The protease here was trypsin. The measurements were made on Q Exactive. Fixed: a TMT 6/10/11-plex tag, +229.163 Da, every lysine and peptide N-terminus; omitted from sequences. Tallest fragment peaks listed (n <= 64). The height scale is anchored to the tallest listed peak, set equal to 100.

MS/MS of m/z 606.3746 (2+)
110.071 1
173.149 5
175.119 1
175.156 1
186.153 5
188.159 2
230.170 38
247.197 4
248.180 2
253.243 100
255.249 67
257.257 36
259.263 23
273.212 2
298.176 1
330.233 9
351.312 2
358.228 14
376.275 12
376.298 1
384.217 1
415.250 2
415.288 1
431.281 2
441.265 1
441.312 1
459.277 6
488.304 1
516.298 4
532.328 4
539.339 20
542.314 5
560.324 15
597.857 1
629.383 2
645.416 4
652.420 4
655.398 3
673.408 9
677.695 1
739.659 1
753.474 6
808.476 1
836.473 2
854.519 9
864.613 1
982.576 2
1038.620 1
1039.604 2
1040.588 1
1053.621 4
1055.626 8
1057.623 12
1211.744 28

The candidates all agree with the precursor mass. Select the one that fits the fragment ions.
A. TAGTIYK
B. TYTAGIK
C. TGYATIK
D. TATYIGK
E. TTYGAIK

Selected: A, TAGTIYK. The b and y ions that match come to 9 for A, 3 for B, 3 for C, 3 for D and 3 for E.

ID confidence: 0.95
Peak annotations:
- cleaved tag, 230.17
- y1, 376.28
- a3, 431.28
- y6²⁺, 441.27
- b3, 459.28
- a4, 532.33
- y2, 539.34
- b4-H2O, 542.31
- b4, 560.32
- prec-NH3²⁺, 597.86
- a5, 645.42
- y3, 652.42
- b5-H2O, 655.40
- b5, 673.41
- y4, 753.47
- a6, 808.48
- b6, 836.47
- prec, 1211.74